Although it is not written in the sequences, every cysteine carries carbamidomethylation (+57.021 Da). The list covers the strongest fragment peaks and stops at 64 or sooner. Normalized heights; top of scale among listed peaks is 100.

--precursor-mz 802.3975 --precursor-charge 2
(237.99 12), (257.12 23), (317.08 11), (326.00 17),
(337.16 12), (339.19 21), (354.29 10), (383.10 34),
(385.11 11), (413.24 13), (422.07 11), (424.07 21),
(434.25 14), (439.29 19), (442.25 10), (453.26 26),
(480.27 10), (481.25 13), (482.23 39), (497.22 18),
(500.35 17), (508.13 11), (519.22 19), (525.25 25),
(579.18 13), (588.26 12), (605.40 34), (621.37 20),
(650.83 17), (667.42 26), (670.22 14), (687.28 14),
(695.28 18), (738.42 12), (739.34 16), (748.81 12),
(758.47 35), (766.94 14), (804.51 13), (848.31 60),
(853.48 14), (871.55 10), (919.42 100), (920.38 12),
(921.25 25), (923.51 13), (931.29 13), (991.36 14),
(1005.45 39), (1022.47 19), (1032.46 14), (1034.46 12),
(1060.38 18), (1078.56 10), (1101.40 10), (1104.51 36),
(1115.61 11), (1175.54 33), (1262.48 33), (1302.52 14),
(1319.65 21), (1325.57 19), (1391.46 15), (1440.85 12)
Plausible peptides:
#1 VGGAGSANAADVDAMAVK | 0.99
Modifications: none
Cleavages seen: 8 of 17
Order not fixed by the main ion series: V1-A4, N8-A9, D11-D13, A14-M15, A16-K18
Peak annotations: a4+ = 257.12, y3+ = 317.08, b7-H2O+ = 482.23, b7+ = 500.35, y5+ = 519.22, y12++ = 588.26, b10-H2O+ = 738.42, b10-NH3+ = 739.34, y8+ = 848.31, y9+ = 919.42, y9+ isotope = 920.38, y11+ = 1104.51, y12+ = 1175.54, y13+ = 1262.48, y14-NH3+ = 1302.52, y14+ = 1319.65

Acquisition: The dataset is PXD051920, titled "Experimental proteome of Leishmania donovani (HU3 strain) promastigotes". Species: Leishmania donovani. Conditions of this sample: strain: HU3; material: promastigote cells; time: mid-logarithmic growth phase; medium: RPMI with 10% fetal bovine serum and hemin. Cleavage enzyme: trypsin. Recorded on LTQ Orbitrap Velos. Low-resolution MS/MS; allow 0.5 m/z on fragment masses.